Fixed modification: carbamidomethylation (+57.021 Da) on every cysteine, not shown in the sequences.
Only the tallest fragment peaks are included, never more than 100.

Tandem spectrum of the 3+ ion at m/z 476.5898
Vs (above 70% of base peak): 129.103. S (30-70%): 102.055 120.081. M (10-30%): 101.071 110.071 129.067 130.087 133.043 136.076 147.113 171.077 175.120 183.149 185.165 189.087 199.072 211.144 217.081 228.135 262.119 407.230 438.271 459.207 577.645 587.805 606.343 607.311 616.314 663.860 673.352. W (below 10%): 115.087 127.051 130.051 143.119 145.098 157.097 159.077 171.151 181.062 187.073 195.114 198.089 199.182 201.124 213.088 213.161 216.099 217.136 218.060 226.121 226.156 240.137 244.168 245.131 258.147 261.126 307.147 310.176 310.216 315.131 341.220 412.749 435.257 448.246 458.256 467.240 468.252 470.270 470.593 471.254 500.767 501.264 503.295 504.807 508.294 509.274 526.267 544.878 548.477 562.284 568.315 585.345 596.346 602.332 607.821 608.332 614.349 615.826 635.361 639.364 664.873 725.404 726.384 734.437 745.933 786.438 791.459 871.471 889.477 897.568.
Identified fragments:
* 147.11 = y1
* 244.17 = y2
* 341.22 = y3
* 438.27 = y4
* 585.35 = y5
* 897.57 = y8
* 606.34 = y11^2
* 663.86 = y12^2
* 217.08 = b2
* 129.10 = y1-H2O
* 130.09 = y1-NH3
* 226.16 = y2-H2O
* 568.32 = y5-NH3
* 504.81 = y9-NH3^2
* 199.07 = b2-H2O
* 189.09 = a2
* 470.59 = p-H2O^3
* 315.13 = internal GEQ
* 101.07 = imm Q
* 102.06 = imm E
* 120.08 = imm F
Candidate sequences:
1. TDGEQALKFPPPK, near certain, 99%
Formula: C65H102N16O20 | Cleavages seen: 8 of 12 | Precursor neutral mass: 1426.748 Da | Residues the ladder does not order: G3-Q5, A6-K8

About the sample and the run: The protease used was trypsin. Instrument and fragmentation method: Orbitrap Exploris 480, HCD.